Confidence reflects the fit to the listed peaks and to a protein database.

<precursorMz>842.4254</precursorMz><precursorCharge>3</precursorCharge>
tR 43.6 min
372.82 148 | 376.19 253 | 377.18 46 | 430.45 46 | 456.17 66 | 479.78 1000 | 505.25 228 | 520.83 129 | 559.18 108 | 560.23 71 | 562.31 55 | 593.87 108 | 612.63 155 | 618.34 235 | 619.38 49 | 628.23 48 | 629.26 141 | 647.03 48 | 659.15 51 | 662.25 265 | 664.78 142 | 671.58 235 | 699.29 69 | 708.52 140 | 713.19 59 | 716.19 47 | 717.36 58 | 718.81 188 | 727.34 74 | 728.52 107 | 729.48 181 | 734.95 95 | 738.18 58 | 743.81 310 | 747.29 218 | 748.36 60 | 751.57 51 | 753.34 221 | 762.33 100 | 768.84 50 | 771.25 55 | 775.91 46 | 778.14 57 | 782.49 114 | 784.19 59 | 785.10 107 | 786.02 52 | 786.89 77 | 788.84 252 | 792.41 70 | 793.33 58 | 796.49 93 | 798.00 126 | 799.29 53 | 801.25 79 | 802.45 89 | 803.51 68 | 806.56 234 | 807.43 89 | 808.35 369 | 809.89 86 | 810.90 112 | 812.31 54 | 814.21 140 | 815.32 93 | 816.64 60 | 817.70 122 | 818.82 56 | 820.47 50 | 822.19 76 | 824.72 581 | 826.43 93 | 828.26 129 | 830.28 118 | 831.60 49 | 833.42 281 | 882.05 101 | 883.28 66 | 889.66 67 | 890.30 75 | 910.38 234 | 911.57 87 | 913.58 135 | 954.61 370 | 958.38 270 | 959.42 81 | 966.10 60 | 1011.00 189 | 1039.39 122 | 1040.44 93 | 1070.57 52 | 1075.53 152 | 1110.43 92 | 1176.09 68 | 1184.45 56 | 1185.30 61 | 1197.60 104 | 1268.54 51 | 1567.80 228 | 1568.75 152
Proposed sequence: [TMT6plex]-RNEDVDPMAASAEYELEK[TMT6plex] [high, 99%]
Modifications: a TMT 6/10/11-plex tag on the N-terminus and a TMT 6/10/11-plex tag on K18
Molecular formula: C102[13C]8H175N25[15N]2O38S
Precursor mass error: +0.9 ppm
Share of listed intensity explained: 47%
Bonds covered: 13 of 17
Species: Homo sapiens
Labelled peaks: [(372.82, "b4^2"), (376.19, "y1"), (377.18, "y1 M+1"), (479.78, "b6^2"), (505.25, "y2"), (593.87, "b8^2"), (618.34, "y3"), (619.38, "y3 M+1"), (629.26, "b3 or b9^2"), (664.78, "b10^2"), (699.29, "b11-H2O^2"), (708.52, "b11^2"), (734.95, "b12-H2O^2"), (743.81, "b12^2"), (747.29, "y4"), (748.36, "y4 M+1"), (799.29, "b13-H2O^2"), (808.35, "b13^2"), (826.43, "b5-NH3"), (910.38, "y5"), (911.57, "y5 M+1"), (954.61, "b15^2"), (958.38, "b6"), (959.42, "b6 M+1"), (1011.00, "b16^2"), (1039.39, "y6"), (1040.44, "y6 M+1"), (1070.57, "y17^2"), (1075.53, "b17^2"), (1110.43, "y7"), (1197.60, "y8"), (1268.54, "y9"), (1567.80, "y12"), (1568.75, "y12 M+1")]

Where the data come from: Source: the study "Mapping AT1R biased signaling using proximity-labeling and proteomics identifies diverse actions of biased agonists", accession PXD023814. Sample source (organism): Homo sapiens. The sample: material: cells (streptavidin-enriched proximity-labeled proteins); genotype: doxycycline-inducible AT1R-APEX overexpression; extract: biotin-streptavidin enrichment; method: TMT multiplexed labeling, Orbitrap. Cleavage enzyme: trypsin. Which fragmentation method? CID. Fragment tolerance: 0.5 m/z.